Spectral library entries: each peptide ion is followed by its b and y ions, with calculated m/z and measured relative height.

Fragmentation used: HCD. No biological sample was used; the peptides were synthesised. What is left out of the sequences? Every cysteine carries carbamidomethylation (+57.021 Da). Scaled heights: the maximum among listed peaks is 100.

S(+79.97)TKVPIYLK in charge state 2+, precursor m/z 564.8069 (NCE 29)
147.113, Intensität 24 "y(1)"
260.197, Intensität 15 "y(2)"
423.260, Intensität 11 "y(3)"
430.784, Intensität 7 "y(7)^2"
481.308, Intensität 9 "y(8)^2"
496.217, Intensität 7 "b(4)"
536.344, Intensität 3 "y(4)"
633.397, Intensität 100 "y(5)"
706.354, Intensität 5 "b(6)"
732.465, Intensität 85 "y(6)"
860.560, Intensität 5 "y(7)"
869.417, Intensität 4 "b(7)"

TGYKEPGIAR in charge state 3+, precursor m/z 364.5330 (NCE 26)
159.076, Intensität 13 "b(2)"
175.119, Intensität 10 "y(1)"
180.124, Intensität 2 "y(3)^2"
246.156, Intensität 30 "y(2)"
257.161, Intensität 18 "y(5)^2"
290.142, Intensität 2 "b(5)^2"
322.140, Intensität 2 "b(3)"
359.240, Intensität 16 "y(3)"
385.730, Intensität 15 "y(7)^2"
416.262, Intensität 36 "y(4)"
450.235, Intensität 5 "b(4)"
467.261, Intensität 6 "y(8)^2"
495.772, Intensität 21 "y(9)^2"
513.314, Intensität 100 "y(5)"
579.277, Intensität 13 "b(5)"
642.357, Intensität 35 "y(6)"
733.352, Intensität 7 "b(7)"
770.452, Intensität 10 "y(7)"

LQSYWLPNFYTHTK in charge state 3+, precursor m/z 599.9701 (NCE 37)
147.113, Intensität 6 "y(1)"
242.150, Intensität 39 "b(2)"
248.160, Intensität 18 "y(2)"
329.182, Intensität 11 "b(3)"
385.219, Intensität 40 "y(3)"
486.267, Intensität 36 "y(4)"
504.251, Intensität 21 "y(8)^2"
649.330, Intensität 28 "y(5)"
678.325, Intensität 6 "b(5)"
796.399, Intensität 30 "y(6)"
910.442, Intensität 20 "y(7)"
1007.495, Intensität 100 "y(8)"
1120.579, Intensität 6 "y(9)"

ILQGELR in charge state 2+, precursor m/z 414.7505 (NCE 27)
175.119, Intensität 10 "y(1)"
227.175, Intensität 25 "b(2)"
288.203, Intensität 18 "y(2)"
301.666, Intensität 6 "y(5)^2"
355.234, Intensität 3 "b(3)"
358.208, Intensität 9 "y(6)^2"
417.246, Intensität 2 "y(3)"
474.267, Intensität 43 "y(4)"
602.326, Intensität 100 "y(5)"
715.410, Intensität 24 "y(6)"

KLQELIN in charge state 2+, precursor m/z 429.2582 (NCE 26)
133.061, Intensität 100 "y(1)"
242.186, Intensität 4 "b(2)"
246.145, Intensität 10 "y(2)"
370.245, Intensität 8 "b(3)"
499.287, Intensität 14 "b(4)"
612.372, Intensität 58 "b(5)"
725.456, Intensität 64 "b(6)"

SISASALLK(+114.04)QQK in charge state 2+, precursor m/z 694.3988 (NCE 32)
147.113, Intensität 15 "y(1)"
201.123, Intensität 59 "b(2)"
275.171, Intensität 6 "y(2)"
288.155, Intensität 28 "b(3)"
359.193, Intensität 4 "b(4)"
403.230, Intensität 21 "y(3)"
436.272, Intensität 8 "y(6)^2"
446.225, Intensität 4 "b(5)"
471.790, Intensität 3 "y(7)^2"
515.306, Intensität 11 "y(8)^2"
517.262, Intensität 9 "b(6)"
550.825, Intensität 6 "y(9)^2"
594.341, Intensität 18 "y(10)^2"
630.346, Intensität 4 "b(7)"
645.368, Intensität 87 "y(4)"
758.452, Intensität 89 "y(5)"
871.536, Intensität 66 "y(6)"
942.573, Intensität 53 "y(7)"
985.568, Intensität 3 "b(9)"
1029.605, Intensität 80 "y(8)"
1100.642, Intensität 31 "y(9)"
1187.674, Intensität 100 "y(10)"

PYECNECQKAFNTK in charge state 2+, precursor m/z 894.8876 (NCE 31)
147.113, Intensität 21 "y(1)"
248.160, Intensität 60 "y(2)"
261.123, Intensität 100 "b(2)"
362.203, Intensität 85 "y(3)"
390.166, Intensität 81 "b(3)"
509.272, Intensität 75 "y(4)"
550.197, Intensität 31 "b(4)"
580.309, Intensität 82 "y(5)"
640.755, Intensität 6 "b(10)^2"
664.240, Intensität 15 "b(5)"
700.308, Intensität 36 "y(11)^2"
708.404, Intensität 33 "y(6)"
714.290, Intensität 10 "b(11)^2"
764.830, Intensität 63 "y(12)^2"
771.311, Intensität 15 "b(12)^2"
793.282, Intensität 34 "b(6)"
821.835, Intensität 7 "b(13)^2"
836.462, Intensität 15 "y(7)"
846.361, Intensität 52 "y(13)^2"
953.313, Intensität 12 "b(7)"
996.493, Intensität 54 "y(8)"
1081.371, Intensität 13 "b(8)"
1125.536, Intensität 22 "y(9)"
1209.466, Intensität 24 "b(9)"
1239.579, Intensität 34 "y(10)"
1280.503, Intensität 25 "b(10)"
1399.609, Intensität 46 "y(11)"
1427.572, Intensität 18 "b(11)"
1528.652, Intensität 30 "y(12)"
1541.615, Intensität 6 "b(12)"
1691.715, Intensität 7 "y(13)"

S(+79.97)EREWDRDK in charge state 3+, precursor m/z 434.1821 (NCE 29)
147.113, Intensität 89 "y(1)"
209.624, Intensität 64 "y(3)^2"
262.140, Intensität 12 "y(2)"
267.138, Intensität 10 "y(4)^2"
360.177, Intensität 45 "y(5)^2"
418.241, Intensität 31 "y(3)"
424.698, Intensität 15 "y(6)^2"
502.749, Intensität 32 "y(7)^2"
533.268, Intensität 100 "y(4)"
567.270, Intensität 26 "y(8)^2"